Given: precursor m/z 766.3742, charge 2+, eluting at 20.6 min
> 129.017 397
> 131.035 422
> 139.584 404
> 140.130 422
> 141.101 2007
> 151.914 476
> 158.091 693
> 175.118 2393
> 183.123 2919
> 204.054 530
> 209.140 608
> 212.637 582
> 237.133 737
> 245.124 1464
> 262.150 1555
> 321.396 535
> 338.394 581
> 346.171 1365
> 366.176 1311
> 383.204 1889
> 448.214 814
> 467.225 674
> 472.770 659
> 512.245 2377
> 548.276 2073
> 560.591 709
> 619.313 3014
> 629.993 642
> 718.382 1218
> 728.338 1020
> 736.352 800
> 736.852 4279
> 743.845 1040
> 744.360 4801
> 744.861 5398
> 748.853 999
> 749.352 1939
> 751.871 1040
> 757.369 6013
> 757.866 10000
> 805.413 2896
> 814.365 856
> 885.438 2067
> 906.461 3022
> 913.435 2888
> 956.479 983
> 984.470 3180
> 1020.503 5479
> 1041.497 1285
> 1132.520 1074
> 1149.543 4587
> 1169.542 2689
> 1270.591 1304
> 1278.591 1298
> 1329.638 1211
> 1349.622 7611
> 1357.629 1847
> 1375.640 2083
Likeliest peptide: (+26)-RAEENTSVAGQTSR - 90%
PTMs: an acetaldehyde adduct on the N-terminus | Theoretical neutral mass: 1530.7386 Da | Matched intensity: 72% | Bond coverage: 13 of 13 | Protein: Proline dehydrogenase (Fjoh_2814, A5FG39) | Protein's organism: Flavobacterium johnsoniae
Fragment assignments: 175.118 is y1 +R, 262.150 is y2 +S, 548.276 is y5 +GQT, 619.313 is y6 +A, 718.382 is y7 +V, 805.413 is y8 +S, 906.461 is y9 +T, 1020.503 is y10 +N, 1149.543 is y11 +E, 1278.591 is y12 +E, 1349.622 is y13 +A, 183.123 is b1 +(+26)-R, 383.204 is b3 +AE, 512.245 is b4 +E, 814.365 is b7 +NTS, 913.435 is b8 +V, 984.470 is b9 +A, 1041.497 is b10 +G, 1169.542 is b11 +Q, 1270.591 is b12 +T, 1357.629 is b13 +S, 158.091 is y1-NH3, 245.124 is y2-NH3, 346.171 is y3-NH3, 1132.520 is y11-NH3, 237.133 is b2-NH3, 366.176 is b3-NH3, 448.214 is b8-H2O++, 885.438 is a8, 956.479 is a9, 1329.638 is a13, 757.369 is precursor-H2O++, 757.866 is precursor-NH3++

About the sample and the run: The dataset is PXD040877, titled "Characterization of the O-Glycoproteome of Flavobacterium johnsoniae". The origin of the sample is Flavobacterium johnsoniae UW101. The sample: strain: UW101; extract: SDS-PAGE gel bands, trypsin digest. The digest was prepared with trypsin. Instrument: Orbitrap Fusion Lumos.